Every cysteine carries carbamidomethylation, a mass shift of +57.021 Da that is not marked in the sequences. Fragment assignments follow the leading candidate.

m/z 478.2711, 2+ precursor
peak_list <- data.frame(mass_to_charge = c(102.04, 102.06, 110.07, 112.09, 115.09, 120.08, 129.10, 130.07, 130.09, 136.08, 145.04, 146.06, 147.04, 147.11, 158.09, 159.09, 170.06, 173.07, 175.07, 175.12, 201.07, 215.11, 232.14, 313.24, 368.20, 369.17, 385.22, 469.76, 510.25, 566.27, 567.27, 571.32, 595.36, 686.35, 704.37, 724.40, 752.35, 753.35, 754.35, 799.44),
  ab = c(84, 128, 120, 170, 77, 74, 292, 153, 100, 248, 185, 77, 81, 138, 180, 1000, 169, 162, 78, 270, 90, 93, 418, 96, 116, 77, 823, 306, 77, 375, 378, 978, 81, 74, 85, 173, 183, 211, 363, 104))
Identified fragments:
immonium E	102.06
immonium R-NH3	112.09
y1-NH3	158.09
y1	175.12
y2-NH3	215.11
y2	232.14
b3	385.22
parent-NH3^2	469.76
y5	571.32
b5	595.36
y6	686.35
b6	724.40
y7	799.44
Putative peptide: RLDPLEGR (prob. 0.99)
Modified residues: none
Theoretical neutral mass: 954.5247 Da
Share of listed intensity explained: 43%
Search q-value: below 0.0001

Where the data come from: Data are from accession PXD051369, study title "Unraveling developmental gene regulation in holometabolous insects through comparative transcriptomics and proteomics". The sample was obtained from Bombyx mori. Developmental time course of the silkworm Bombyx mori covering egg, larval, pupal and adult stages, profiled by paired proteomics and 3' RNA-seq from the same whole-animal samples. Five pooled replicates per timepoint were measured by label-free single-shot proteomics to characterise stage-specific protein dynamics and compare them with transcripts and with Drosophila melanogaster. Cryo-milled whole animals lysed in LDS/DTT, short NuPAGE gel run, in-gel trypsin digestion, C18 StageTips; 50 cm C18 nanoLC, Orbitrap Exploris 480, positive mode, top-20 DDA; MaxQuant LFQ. The sample: material: whole animal; time: pupa, day 3 post-pupation; stage: pupa. The proteins were cleaved with trypsin. These are HCD spectra acquired on Orbitrap Exploris 480.